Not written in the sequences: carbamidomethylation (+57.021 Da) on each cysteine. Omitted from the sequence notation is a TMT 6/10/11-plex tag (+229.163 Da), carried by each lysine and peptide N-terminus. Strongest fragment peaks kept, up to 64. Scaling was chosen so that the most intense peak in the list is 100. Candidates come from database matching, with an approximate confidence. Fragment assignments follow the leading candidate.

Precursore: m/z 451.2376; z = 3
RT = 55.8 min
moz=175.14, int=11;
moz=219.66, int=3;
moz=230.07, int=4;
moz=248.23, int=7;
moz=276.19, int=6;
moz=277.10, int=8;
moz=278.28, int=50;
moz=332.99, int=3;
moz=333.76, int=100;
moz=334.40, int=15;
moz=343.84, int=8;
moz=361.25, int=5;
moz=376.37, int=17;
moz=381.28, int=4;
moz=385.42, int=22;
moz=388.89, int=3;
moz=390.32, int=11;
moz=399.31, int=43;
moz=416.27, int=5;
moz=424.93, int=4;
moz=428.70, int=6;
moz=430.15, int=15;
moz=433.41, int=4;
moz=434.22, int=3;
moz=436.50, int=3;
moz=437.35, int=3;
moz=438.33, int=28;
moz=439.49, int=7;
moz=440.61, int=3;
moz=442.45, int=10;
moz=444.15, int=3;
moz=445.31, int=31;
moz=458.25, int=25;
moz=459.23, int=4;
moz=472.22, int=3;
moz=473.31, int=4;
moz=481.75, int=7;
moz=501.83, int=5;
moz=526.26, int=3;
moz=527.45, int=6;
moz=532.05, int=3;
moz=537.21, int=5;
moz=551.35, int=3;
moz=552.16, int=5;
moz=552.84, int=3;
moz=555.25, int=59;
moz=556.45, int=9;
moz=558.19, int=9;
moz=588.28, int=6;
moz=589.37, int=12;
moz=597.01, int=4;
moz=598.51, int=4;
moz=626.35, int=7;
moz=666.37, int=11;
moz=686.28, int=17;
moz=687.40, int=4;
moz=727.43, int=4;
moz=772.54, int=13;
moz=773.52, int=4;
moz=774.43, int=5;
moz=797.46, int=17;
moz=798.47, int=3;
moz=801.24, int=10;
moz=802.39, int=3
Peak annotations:
m/z 333.76: b4 2+
m/z 555.25: y5
m/z 278.28: y5 2+
m/z 399.31: b5 2+
m/z 445.31: p-H2O 3+
m/z 438.33: b2
m/z 458.25: y4
m/z 686.28: y6
m/z 797.46: b5
m/z 589.37: b9 2+
m/z 175.14: y1
m/z 666.37: b4
m/z 390.32: b5-H2O 2+
m/z 801.24: y7
m/z 556.45: y5 13C
m/z 343.84: y6 2+
m/z 439.49: b2 13C
m/z 361.25: y3
m/z 459.23: y4 13C
m/z 687.40: y6 13C
m/z 798.47: b5 13C
m/z 551.35: b3
m/z 526.26: y9 2+
m/z 802.39: y7 13C
Top candidate: AHLDMPPADR
Reliability: 99%
PTMs: only the fixed ones
Elemental formula: C55[13C]4H95N16[15N]O17S
Monoisotopic mass: 1350.6917 Da
Intensity explained: 66%
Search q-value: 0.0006
Species: Paratrimastix pyriformis
Order not shown by the fragments: A8-D9

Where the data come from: Species of origin: Paratrimastix pyriformis. Conditions of this sample: material: cells; tmt channels: differential centrifugation subcellular fractions (LOPIT). Proteolysis was carried out with trypsin. Peptides were fragmented with CID and the spectra were recorded on Orbitrap Fusion. The fragment scans are low resolution (about ±0.5 m/z).